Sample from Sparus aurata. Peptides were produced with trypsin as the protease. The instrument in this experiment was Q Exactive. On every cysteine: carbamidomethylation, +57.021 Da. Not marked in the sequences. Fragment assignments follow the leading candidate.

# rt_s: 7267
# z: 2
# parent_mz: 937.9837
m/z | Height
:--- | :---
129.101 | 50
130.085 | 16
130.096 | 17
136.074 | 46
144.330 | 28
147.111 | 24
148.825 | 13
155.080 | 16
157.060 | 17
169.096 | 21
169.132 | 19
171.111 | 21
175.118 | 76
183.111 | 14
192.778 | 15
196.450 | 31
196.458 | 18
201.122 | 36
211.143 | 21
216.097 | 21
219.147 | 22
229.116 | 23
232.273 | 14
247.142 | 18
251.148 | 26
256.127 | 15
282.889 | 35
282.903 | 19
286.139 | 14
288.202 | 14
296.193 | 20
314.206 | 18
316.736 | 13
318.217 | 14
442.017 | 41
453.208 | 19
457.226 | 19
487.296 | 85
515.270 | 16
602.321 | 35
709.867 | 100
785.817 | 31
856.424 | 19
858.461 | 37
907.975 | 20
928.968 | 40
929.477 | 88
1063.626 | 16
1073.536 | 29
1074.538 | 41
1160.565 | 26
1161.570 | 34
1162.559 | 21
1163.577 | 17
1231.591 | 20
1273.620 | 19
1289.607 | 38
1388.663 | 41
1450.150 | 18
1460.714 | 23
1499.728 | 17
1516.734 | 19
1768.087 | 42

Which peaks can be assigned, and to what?
175.118,y1
288.202,y2
487.296,y4
602.321,y5
515.270,y9^2
709.867,y12^2
229.116,b2
457.226,b4
1273.620,b11
1388.663,b12
1516.734,b13
856.424,y7-17
201.122,a2
314.206,a3
928.968,p-18^2
286.139,internal EGV
929.477,p-18^2 13C

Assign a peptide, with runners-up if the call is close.
EVIDIFEGVRDDQALR
Reliability: 0.99
Other possibilities: none close

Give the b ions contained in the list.
b2, b4, b11, b12 and b13.